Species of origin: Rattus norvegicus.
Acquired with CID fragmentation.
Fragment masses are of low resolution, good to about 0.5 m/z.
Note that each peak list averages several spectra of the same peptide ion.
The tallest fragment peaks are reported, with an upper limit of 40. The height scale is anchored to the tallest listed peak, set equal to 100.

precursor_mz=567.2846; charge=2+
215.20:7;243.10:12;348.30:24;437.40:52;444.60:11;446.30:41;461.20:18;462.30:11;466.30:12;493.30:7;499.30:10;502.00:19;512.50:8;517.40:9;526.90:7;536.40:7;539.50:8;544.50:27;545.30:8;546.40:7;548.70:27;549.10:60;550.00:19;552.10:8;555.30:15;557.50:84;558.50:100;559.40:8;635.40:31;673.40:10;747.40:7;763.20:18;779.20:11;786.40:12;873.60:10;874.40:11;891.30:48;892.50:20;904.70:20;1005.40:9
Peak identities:
* 215.20 = a2
* 243.10 = b2
* 348.30 = y3
* 437.40 = y8-H2O++
* 446.30 = y8++
* 461.20 = y4
* 499.30 = b4
* 552.10 = b5-H2O
* 558.50 = parent-H2O++
* 635.40 = y6
* 673.40 = b6
* 763.20 = y7
* 786.40 = b7
* 873.60 = b8
* 874.40 = y8-NH3
* 891.30 = y8
Assignment: LEQQACLSNK - 99%
Modifications: none | Elemental formula: C46H80N14O17S | Monoisotopic mass: 1132.5547 Da | Explained intensity: 49% | Bond coverage: 6 of 9